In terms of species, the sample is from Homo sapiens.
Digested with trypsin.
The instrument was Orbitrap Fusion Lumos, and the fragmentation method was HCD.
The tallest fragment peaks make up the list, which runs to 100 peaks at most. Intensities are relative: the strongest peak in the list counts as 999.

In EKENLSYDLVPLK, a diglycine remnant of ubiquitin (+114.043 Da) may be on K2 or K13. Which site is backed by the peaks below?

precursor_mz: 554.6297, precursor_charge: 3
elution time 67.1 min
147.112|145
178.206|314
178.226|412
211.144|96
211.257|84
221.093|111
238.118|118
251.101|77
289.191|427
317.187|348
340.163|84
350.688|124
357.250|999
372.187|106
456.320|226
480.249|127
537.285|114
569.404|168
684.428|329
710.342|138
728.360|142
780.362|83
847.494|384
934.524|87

K2, not K13, is consistent with y3 at 357.250, y6 at 684.428 and y7 at 847.494. EK[GG]ENLSYDLVPLK, modified at K2.

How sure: 99%
Ions assigned: 147.11: y1 | 211.14: int. PL | 251.10: int. SY | 357.25: y3 | 372.19: b2 | 456.32: y4 | 569.40: y5 | 684.43: y6 | 710.34: b5-H2O | 728.36: b5 | 847.49: y7 | 934.52: y8